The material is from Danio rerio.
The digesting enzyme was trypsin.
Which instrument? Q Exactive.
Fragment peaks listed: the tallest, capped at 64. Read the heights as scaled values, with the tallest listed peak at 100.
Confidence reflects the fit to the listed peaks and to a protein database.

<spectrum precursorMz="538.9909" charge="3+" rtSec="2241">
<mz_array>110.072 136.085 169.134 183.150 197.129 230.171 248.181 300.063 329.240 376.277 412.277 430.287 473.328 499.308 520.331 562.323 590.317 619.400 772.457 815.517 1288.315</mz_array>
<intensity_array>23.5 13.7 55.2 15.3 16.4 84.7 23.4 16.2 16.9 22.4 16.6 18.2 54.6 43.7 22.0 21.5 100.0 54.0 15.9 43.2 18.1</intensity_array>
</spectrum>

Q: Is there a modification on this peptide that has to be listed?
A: Yes. Modification list: a TMT 6/10/11-plex tag on the N-terminus, carbamidomethylation on C3 and a TMT 6/10/11-plex tag on K11.

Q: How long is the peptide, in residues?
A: Residues: 11.

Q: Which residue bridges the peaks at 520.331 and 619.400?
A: The difference is 99.069, which corresponds to valine (V), residue mass 99.068.

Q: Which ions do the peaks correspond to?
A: 376.277 y1 +K[TMT6plex], 520.331 y3 +SG, 619.400 y4 +V, 815.517 y6 +PV, 329.240 b1 +[TMT6plex]-V, 430.287 b2 +T, 590.317 b3 +C[Carbamidomethyl], 412.277 b2-H2O, 562.323 a3, 169.134 internal PV-CO, 197.129 internal PV, 230.171 cleaved tag

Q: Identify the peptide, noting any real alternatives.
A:
1. [TMT6plex]-VTC[Carbamidomethyl]PIPVVSGK[TMT6plex] (0.99)

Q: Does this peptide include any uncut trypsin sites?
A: No.